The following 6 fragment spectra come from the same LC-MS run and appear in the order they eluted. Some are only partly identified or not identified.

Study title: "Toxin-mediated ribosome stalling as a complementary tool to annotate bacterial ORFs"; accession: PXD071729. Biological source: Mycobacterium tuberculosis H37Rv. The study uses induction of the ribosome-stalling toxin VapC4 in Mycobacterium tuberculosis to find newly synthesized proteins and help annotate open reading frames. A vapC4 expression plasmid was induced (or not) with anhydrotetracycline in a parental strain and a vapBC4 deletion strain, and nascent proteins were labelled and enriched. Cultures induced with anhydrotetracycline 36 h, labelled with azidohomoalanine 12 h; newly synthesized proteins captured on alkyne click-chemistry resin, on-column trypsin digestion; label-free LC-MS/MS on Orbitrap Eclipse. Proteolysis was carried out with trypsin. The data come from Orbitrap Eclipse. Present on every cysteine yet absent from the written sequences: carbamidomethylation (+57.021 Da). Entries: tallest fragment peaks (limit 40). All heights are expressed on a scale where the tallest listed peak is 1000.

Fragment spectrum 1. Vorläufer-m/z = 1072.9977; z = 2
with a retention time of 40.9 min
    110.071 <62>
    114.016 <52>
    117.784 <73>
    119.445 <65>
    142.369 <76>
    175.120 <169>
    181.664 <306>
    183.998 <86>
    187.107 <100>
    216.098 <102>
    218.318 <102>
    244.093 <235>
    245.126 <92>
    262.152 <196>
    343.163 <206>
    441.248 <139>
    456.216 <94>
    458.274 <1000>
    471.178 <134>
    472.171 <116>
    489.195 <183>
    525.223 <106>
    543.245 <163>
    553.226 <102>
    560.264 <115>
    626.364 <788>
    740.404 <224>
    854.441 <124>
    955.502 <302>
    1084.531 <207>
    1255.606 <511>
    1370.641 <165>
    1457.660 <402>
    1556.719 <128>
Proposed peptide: unassigned
Seems to contain ions of: VSGTNEVSDGNETNNPAPVSR, 2+, precursor 1072.50. Ions: 175.120 [y1]; 187.107 [b2]; 262.152 [y2]; 458.274 [y4]; 626.364 [y6]; 740.404 [y7]; 955.502 [y9]; 1255.606 [y12]; 1457.660 [y14]

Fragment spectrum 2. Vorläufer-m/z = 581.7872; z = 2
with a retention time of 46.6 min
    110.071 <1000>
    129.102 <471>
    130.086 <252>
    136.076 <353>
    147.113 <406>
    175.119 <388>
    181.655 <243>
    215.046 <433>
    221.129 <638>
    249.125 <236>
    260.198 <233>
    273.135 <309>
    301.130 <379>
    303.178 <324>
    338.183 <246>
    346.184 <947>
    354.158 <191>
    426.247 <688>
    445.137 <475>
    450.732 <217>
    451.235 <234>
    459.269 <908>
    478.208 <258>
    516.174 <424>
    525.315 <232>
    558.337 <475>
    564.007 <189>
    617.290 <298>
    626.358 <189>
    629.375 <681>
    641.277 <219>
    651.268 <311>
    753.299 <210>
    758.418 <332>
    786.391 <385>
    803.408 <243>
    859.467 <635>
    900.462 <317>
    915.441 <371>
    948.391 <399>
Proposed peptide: no reliable match
Seems to contain ions of: TFECTVPPGR, 2+, precursor 582.28. Ions: 175.119 [y1]; 249.125 [b2]; 426.247 [y4]; 525.315 [y5]; 626.358 [y6]; 786.391 [y7]; 915.441 [y8]

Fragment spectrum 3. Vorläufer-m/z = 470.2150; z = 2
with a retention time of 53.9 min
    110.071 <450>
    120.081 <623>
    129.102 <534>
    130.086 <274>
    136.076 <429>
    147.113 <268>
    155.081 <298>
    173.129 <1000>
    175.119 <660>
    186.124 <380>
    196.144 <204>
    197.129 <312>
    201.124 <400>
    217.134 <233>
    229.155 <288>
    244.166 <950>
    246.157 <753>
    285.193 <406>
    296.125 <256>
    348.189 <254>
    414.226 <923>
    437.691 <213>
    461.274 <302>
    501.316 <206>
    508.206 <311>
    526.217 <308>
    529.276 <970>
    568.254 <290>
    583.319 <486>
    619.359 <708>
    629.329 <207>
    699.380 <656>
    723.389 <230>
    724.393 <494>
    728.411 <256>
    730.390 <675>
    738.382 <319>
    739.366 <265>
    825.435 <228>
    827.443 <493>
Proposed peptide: not identified

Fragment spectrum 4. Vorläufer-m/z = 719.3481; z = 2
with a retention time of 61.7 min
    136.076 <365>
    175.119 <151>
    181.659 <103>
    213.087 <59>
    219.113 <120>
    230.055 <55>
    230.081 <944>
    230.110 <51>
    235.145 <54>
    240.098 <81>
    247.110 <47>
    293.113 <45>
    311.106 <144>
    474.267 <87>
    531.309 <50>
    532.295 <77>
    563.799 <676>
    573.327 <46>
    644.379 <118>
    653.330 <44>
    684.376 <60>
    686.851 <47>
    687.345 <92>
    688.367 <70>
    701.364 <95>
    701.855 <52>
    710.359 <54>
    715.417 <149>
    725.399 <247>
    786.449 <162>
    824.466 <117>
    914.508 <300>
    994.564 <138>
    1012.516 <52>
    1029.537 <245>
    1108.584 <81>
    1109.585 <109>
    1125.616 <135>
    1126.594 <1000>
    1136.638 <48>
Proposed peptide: no peptide assigned

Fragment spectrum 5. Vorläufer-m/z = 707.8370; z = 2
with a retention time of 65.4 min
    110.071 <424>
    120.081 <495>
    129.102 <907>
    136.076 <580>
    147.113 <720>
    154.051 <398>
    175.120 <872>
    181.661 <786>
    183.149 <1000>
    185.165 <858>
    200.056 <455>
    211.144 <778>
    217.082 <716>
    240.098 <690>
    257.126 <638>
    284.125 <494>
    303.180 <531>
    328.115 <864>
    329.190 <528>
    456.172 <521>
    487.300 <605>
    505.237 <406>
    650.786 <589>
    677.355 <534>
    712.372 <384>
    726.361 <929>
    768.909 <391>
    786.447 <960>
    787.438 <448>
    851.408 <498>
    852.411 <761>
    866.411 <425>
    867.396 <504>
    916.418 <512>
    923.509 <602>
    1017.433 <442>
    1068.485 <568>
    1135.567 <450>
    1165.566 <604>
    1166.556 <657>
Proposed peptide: not identified

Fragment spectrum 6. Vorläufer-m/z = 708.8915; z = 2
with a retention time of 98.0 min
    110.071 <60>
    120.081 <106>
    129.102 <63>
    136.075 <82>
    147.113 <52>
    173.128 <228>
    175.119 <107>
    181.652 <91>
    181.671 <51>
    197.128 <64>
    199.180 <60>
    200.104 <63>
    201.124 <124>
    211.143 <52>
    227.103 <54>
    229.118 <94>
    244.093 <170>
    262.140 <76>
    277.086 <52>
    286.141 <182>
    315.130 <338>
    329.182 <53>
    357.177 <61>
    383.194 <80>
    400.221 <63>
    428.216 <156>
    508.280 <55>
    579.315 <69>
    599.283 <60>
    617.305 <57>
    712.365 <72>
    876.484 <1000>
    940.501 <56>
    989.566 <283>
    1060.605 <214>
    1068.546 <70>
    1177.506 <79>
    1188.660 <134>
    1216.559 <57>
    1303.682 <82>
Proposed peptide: no peptide assigned